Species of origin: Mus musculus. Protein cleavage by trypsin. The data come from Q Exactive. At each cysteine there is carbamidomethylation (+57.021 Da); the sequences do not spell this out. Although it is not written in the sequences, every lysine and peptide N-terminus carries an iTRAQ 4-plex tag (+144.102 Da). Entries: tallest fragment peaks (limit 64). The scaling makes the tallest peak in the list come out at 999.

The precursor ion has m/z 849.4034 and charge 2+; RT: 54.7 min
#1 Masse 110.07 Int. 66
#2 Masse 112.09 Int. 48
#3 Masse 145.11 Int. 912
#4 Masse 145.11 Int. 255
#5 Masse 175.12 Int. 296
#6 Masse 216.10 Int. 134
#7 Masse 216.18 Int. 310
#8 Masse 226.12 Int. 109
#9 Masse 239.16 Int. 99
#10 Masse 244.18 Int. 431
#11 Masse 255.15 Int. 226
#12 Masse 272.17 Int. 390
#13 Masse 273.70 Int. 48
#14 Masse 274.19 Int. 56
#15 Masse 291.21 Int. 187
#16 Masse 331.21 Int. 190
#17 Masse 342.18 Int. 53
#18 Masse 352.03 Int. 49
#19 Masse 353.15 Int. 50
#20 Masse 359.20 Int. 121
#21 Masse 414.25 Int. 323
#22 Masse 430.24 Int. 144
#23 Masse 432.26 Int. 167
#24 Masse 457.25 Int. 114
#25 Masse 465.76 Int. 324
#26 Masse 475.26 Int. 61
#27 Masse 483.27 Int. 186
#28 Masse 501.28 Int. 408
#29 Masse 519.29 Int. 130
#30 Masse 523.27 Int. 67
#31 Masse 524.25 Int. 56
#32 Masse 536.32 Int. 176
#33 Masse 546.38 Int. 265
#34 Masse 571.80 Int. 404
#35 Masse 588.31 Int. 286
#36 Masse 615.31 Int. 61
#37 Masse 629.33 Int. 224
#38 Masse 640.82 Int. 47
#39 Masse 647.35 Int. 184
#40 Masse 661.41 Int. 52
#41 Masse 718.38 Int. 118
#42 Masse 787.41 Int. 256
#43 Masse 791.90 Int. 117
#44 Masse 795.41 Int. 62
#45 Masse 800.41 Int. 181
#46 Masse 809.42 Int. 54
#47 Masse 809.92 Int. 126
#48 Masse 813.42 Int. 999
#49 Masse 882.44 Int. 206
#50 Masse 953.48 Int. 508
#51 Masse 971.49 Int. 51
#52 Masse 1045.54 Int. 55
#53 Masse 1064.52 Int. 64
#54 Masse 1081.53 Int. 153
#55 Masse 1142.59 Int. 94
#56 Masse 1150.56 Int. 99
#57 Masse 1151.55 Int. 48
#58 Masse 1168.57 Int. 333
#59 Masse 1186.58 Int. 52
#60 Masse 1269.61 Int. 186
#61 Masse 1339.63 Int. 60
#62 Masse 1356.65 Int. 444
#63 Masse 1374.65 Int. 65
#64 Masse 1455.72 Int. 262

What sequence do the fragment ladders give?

The neutral mass is 1696.792 Da for the 2+ precursor at m/z 849.4034.

We read the y series from the C-terminus, starting from water plus a proton (19.018):
y1 175.12: +156.10 = R
y2 272.17: +97.05 = P
y3 359.20: +87.03 = S
y4 430.24: +71.04 = A
y5 501.28: +71.04 = A
y6 588.31: +87.03 = S
y8 813.42: +225.11 = perhaps P + Q (order unknown)
MH+ minus the last y ion: 884.38 = a stretch of undetermined residues

Reading from the N-terminal end, the b series starts at a proton (1.007):
b1 244.18: +243.17 = V with the terminal +144.10
b2 331.21: +87.03 = S
b3 432.26: +101.05 = T
b4 519.29: +87.03 = S
b5 647.35: +128.06 = Q
b6 718.38: +71.03 = A

Joining the ladders at b 718.38 and y 813.42: 167.01 = S(+79.97)

These steps get as far as VSTSQAS(+79.97)[gap 225.11]SAASPR, leaving the gaps open.

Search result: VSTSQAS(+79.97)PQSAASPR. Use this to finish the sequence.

The gap of 225.11 is PQ, calculated 225.111.
Calculated mass 1696.790 Da; observed 1696.792 Da.

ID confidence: 99%
Fragment assignments:
imm. R-17	112.09
tag ion	145.11
y1	175.12
int SQ	216.10
a1	216.18
int PQ	226.12
b1	244.18
y2-17	255.15
y2	272.17
b2	331.21
y3-17	342.18
y3	359.20
b3-18	414.25
y4	430.24
b3	432.26
y5-18	483.27
y5	501.28
b4	519.29
y6	588.31
b5-18	629.33
b5	647.35
b6	718.38
b7-98	787.41
y8-18	795.41
prec-98^2	800.41
y8	813.42
y9-98	882.44
y10-98	953.48
y11-98	1081.53
y12-98	1168.57
y13-98	1269.61
y14-98	1356.65